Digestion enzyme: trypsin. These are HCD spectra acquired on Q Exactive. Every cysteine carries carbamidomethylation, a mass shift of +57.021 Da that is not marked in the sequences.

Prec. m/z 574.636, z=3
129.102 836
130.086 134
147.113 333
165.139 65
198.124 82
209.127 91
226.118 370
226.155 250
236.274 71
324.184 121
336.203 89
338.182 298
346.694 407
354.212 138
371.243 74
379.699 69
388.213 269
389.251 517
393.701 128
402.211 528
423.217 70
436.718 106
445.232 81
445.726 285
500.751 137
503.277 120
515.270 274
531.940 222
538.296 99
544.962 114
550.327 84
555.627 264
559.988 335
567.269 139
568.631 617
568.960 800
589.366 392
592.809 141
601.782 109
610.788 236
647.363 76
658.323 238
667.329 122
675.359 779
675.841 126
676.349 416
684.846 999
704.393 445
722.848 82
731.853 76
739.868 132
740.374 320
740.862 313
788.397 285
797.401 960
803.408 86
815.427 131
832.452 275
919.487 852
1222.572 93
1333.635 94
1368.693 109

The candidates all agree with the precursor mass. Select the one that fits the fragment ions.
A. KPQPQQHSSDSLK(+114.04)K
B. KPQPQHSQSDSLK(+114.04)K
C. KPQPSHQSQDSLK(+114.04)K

C, sequence KPQPSHQSQDSLK(+114.04)K. b and y ions matched: 14 for A, 17 for B and 23 for C.

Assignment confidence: confident
Assigned peaks:
684.846  y11^2
797.401  y13^2
919.487  y7
129.102  y1-H2O
568.960  precursor-NH3^3
675.359  b6
568.631  precursor-H2O^3
402.211  b7^2
389.251  y2
704.393  y5
589.366  y4
226.118  int(PQ)
147.113  y1
338.182  b6^2
788.397  b13^2
445.726  b8^2
832.452  y6
515.270  y8-H2O^2
226.155  b2
658.323  b6-NH3
610.788  b11^2
531.940  y13^3
592.809  y9^2
567.269  b10^2
354.212  b3
500.751  b9-H2O^2
130.086  y1-NH3
739.868  y12-H2O^2
815.427  y6-NH3
393.701  b7-NH3^2
675.841  y11-H2O^2
667.329  b12^2
1368.693  y11
601.782  b11-H2O^2
436.718  b8-H2O^2
538.296  b5
1333.635  b12
209.127  b2-NH3
336.203  b3-H2O
803.408  b7
198.124  int(PQ-CO)
647.363  a6
371.243  y2-H2O